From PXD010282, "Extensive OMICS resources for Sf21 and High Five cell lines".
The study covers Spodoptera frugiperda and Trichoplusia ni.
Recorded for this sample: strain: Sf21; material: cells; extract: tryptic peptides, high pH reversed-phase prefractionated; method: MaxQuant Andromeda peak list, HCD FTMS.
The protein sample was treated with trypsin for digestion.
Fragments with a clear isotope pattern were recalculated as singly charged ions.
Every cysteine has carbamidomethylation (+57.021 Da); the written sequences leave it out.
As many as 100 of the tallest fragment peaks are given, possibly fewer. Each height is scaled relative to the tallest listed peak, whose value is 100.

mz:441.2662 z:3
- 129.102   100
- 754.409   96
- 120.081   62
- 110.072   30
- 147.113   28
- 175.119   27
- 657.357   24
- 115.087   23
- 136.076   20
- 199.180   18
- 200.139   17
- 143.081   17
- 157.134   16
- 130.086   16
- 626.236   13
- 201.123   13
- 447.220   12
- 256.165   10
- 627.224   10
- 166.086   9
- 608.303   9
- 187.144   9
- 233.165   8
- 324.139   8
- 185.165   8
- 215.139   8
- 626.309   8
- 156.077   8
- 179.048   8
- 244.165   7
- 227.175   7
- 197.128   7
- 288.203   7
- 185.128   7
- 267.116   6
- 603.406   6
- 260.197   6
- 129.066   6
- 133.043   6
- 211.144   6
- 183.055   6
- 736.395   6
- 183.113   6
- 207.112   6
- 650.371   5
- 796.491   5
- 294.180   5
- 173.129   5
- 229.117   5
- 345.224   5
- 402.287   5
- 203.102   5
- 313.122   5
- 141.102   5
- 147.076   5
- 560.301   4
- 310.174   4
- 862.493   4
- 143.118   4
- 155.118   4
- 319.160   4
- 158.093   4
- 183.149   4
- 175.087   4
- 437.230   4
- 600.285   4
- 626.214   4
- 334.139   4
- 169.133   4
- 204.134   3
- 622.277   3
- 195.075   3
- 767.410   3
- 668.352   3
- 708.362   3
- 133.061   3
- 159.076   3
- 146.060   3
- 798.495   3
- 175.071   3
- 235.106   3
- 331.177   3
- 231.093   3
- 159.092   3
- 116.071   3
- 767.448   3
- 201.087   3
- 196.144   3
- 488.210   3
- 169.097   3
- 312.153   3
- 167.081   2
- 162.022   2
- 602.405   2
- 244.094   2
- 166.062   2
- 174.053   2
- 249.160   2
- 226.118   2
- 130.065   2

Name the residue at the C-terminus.
Lysine [K].

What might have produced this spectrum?
AALLAKPPLGAGDK
Confidence: 99%

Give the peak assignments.
a2+ = 115.087 | y1-H2O+ = 129.102 | y1-NH3+ = 130.086 | b2+ = 143.081 | y1+ = 147.113 | int. AGD = 244.094 | b3+ = 256.165 | y3+ = 319.160 | y5+ = 447.220 | y6+ = 560.301 | y7+ = 657.357 | y8-H2O+ = 736.395 | y8+ = 754.409